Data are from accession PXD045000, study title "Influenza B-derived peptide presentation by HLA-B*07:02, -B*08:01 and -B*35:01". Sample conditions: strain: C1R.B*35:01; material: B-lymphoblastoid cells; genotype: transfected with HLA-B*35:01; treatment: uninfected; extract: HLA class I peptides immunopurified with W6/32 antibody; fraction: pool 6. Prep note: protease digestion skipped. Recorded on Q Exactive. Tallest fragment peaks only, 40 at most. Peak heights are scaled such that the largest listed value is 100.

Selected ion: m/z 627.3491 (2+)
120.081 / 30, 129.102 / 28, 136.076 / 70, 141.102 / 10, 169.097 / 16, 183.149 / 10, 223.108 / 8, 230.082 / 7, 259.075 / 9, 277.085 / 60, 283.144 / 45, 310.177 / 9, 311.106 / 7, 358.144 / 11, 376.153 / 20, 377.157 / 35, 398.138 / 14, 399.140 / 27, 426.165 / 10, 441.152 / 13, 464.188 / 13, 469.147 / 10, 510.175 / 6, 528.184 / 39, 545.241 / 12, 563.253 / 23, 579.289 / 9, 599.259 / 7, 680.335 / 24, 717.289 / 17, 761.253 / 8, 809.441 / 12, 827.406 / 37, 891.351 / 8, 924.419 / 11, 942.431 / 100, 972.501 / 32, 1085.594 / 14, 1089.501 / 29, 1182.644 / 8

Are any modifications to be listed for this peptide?
No reportable modification.

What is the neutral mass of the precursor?
Subtract 1.00728 from the m/z and multiply the result by 2: 1252.684 Da.

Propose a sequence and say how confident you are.
APIYADLSLKY (firm, 99%)

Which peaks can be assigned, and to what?
136.076 = immonium Y, 141.102 = a2, 169.097 = b2, 310.177 = y2, 809.441 = y7, 972.501 = y8, 1085.594 = y9, 1182.644 = y10

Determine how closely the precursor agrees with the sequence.
Using the theoretical m/z of 627.3424, one obtains an error of +10.6 ppm.

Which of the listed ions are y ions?
y2, y7, y8, y9 and y10.

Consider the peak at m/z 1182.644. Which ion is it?
At m/z 1182.644: y10, corresponding to the last 10 residues (PIYADLSLKY), charge 1+.

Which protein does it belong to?
Thioredoxin-related transmembrane protein 2 (TMX2, Q9Y320), residues 174 to 184.